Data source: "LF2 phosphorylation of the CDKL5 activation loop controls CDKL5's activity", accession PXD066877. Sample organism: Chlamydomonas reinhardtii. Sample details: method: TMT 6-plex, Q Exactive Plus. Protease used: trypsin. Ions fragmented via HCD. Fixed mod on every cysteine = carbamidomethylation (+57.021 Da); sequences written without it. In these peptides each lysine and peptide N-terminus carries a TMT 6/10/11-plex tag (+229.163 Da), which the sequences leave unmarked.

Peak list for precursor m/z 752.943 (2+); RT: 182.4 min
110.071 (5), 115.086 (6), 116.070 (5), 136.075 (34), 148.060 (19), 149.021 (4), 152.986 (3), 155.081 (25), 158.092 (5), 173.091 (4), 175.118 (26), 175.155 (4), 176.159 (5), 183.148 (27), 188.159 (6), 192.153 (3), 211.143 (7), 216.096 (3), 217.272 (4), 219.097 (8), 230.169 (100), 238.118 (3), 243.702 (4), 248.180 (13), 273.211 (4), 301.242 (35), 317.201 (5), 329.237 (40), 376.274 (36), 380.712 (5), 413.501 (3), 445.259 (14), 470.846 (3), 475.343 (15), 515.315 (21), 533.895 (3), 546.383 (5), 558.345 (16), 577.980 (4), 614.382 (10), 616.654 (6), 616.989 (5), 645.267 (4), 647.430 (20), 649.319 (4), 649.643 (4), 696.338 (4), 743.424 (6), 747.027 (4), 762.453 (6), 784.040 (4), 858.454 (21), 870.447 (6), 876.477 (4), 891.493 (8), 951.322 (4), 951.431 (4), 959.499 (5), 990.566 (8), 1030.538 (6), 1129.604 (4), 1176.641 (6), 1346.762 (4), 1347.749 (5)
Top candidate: VWVEDTAVK [0.99]
Intensity explained: 50%
Bond coverage: 8 of 8
Observed mass: 1503.871 Da
Peak labels:
376.274 → y1
475.343 → y2
546.383 → y3
647.430 → y4
762.453 → y5
891.493 → y6
990.566 → y7
1176.641 → y8
329.237 → b1
515.315 → b2
614.382 → b3
743.424 → b4
858.454 → b5
959.499 → b6
1030.538 → b7
1129.604 → b8
301.242 → a1
230.169 → cleaved tag